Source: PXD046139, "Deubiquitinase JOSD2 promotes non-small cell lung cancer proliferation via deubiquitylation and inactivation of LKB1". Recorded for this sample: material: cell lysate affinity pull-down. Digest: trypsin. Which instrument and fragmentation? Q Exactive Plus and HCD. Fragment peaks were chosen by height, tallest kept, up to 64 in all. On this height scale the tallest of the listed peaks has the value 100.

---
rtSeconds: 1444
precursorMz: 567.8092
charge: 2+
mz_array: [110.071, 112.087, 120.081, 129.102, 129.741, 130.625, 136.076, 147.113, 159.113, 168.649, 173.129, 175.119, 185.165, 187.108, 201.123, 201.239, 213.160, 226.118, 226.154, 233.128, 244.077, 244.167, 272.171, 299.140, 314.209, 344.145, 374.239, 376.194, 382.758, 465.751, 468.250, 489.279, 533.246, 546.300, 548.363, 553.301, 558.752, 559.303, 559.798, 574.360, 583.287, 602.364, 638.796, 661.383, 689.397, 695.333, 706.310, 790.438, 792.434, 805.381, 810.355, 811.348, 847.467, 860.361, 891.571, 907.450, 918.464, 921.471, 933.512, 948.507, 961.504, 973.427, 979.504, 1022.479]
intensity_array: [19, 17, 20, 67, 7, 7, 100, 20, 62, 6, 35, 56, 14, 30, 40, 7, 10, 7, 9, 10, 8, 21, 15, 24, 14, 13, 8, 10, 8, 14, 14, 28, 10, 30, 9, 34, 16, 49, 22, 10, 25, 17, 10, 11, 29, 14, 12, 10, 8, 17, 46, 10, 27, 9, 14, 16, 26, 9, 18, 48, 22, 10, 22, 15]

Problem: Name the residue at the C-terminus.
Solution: R (arginine).

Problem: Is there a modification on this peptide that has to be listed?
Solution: Negative.

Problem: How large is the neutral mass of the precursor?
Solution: 1133.604 Da [(m/z − 1.00728) × 2].

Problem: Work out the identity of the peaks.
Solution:
ion	m/z
Imm-R-NH3	112.087
a2	159.113
y1	175.119
b2	187.108
internal SLL	314.209
y4	376.194
y10-H2O²⁺	465.751
y5	489.279
p-NH3²⁺	559.303
y6	602.364
y7	689.397
y8	790.438
y9	847.467
y10	948.507

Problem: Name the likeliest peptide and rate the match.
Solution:
1. SVTGTSLLSGGR (confidence 99%)

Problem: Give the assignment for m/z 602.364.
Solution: The ion at m/z 602.364 is y6, corresponding to the last 6 residues (LLSGGR), charge 1+.

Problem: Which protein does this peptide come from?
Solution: WD repeat-containing protein 75 (WDR75, Q8IWA0), residues 257 to 268.

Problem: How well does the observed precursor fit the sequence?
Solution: Theoretical m/z 567.8093; mass error -0.2 ppm.

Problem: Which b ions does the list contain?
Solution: b2.